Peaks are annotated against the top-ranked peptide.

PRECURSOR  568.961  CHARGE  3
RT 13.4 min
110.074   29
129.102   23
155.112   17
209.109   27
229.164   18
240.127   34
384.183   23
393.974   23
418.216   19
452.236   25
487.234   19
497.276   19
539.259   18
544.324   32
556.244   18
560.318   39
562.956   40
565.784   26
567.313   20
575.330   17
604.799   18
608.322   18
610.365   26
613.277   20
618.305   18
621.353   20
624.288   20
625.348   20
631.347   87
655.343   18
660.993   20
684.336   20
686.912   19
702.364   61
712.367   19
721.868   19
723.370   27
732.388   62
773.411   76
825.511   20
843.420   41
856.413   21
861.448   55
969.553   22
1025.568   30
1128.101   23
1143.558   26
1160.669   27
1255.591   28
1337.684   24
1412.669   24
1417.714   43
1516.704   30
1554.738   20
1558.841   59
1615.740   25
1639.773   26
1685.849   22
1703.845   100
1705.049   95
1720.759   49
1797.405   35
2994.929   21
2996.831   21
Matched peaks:
* 487.234 = b11++
* 544.324 = y4+
* 562.956 = precursor-H2O+++
* 631.347 = y5+
* 702.364 = b8+
* 723.370 = b15++
* 732.388 = y6+
* 773.411 = b9+
* 843.420 = y7-H2O+
* 861.448 = y7+
* 1143.558 = b13-H2O+
Leading candidate: KAAAM[+15.9949]AAAAAETSQRIQ
Confidence in the match: 0.90
Alternative assignments: none
Mods: oxidation on M5
Chemical formula: C69H121N23O25S
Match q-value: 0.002
Precursor neutral mass: 1703.861 Da
Order not fixed by the main ion series: K1-A8, Q14-R15, I16-Q17

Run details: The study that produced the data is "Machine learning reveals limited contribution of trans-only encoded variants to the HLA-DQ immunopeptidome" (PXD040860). Organism: Homo sapiens. Sample details: run type: fraction series; strain: IHW09043; material: HLA-homozygous B lymphoblastoid cells; medium: RPMI with 15% fetal bovine serum and sodium pyruvate; extract: HLA-DQ-bound peptides (SPVL3 antibody affinity eluate); fraction: RP-HPLC fraction 18. Undigested sample; no protease applied. MS instrument: TripleTOF 5600.